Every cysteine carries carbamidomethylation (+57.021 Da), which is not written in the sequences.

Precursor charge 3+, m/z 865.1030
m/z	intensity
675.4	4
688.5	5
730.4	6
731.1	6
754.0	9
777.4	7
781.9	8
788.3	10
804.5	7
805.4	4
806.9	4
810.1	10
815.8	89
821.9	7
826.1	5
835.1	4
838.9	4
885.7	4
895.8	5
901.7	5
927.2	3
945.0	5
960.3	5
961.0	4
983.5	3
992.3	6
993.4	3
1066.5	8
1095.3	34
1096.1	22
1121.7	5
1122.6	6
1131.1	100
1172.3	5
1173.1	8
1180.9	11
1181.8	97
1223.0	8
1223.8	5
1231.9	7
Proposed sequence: DLAQFMVQNKLSAEDVENRATTL
Assignment confidence: 90%
Modified residues: none | Backbone bonds with an ion: 5 of 22 | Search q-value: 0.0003 | Protein: Pyruvate carboxylase (pyr1, Q9UUE1) | Position in protein: 920-942 | Measured neutral mass: 2592.287 Da | Stretches of unproven order: D1-V16, N18-R19, T22-L23
Peak assignments: 1095.3 b19++, 1180.9 b21++, 788.3 b14++ or b7-NH3, 754.0 b20+++, 1223.0 b22-H2O++ or b22-NH3++, 804.5 y7, 675.4 y6

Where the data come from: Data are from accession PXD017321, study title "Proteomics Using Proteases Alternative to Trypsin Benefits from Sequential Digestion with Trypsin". The sample comes from Schizosaccharomyces pombe OY26. The sample: strain: oy26; material: whole cell lysate; extract: in-gel digest with AspN. Proteins were digested with Asp-N. Mass spectrometer: LTQ Orbitrap Elite. Fragmentation method: CID. MS2 resolution: low (0.5 m/z tolerance).